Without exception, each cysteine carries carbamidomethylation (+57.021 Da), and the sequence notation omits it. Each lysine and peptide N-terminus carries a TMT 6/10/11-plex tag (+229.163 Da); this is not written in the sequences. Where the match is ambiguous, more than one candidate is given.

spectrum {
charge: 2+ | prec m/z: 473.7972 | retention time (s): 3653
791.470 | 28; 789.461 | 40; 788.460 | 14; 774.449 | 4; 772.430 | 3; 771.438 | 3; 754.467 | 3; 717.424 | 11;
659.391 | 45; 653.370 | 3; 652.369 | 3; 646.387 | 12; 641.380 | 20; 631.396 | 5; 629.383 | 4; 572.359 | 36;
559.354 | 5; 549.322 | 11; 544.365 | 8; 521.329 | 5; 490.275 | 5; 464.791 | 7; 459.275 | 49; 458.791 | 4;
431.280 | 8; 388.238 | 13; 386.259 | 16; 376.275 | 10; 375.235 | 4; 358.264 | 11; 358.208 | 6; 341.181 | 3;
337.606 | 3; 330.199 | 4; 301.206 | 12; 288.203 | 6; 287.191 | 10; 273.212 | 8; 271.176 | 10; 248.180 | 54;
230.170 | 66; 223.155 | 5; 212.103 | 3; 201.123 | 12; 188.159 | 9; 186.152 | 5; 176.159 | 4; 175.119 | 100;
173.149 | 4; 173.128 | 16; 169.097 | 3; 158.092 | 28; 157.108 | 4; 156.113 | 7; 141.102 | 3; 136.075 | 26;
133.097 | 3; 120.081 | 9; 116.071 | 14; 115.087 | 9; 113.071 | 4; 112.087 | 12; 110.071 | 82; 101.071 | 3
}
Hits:
1. ASAISIR, 50%
2. ASAISLR, 50%
Peak annotations for the leading candidate: y1 +R (175.12), y2 +I (288.20), y3 +S (375.24), y5 +AI (559.35), y6 +S (646.39), b1 +A (301.21), b2 +S (388.24), b3 +A (459.28), b4 +I (572.36), b5 +S (659.39), y1-H2O (157.11), y1-NH3 (158.09), y2-NH3 (271.18), y3-NH3 (358.21), b5-H2O (641.38), b6-H2O (754.47), a1 (273.21), a3 (431.28), a4 (544.37), a5 (631.40), prec-H2O²⁺ (464.79), Imm-R-NH3 (112.09), tag ion (230.17)

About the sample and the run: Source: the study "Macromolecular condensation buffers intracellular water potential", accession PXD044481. The biological source of the sample is Mus musculus. Experimental condition: material: primary lung fibroblasts; tmt channels: control, hypoosmotic, hyperosmotic, low temperature, high temperature (duplicates) mixed in one run. Enzyme: trypsin. Instrument = Q Exactive; fragmentation = HCD.